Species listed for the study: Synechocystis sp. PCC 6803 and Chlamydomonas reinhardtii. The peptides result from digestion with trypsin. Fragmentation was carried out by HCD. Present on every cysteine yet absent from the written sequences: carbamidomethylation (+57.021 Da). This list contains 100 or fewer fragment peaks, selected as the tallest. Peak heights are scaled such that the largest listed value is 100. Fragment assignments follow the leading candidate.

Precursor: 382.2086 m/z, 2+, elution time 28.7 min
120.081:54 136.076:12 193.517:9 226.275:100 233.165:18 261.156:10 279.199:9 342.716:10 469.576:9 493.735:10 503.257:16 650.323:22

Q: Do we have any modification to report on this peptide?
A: Nope.

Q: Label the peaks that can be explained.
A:
650.323 → y6
261.156 → b2
503.257 → b5
233.165 → a2
120.081 → imm(F)

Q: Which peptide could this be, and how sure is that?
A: LFGNANK (very likely, 95%)

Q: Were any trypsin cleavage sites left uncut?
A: The peptide contains none.

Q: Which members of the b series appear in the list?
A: b2 and b5.

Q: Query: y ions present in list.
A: y6.

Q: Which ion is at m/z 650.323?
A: m/z: 650.323 | Ion: y6 | Description: the last 6 residues (FGNANK), charge 1+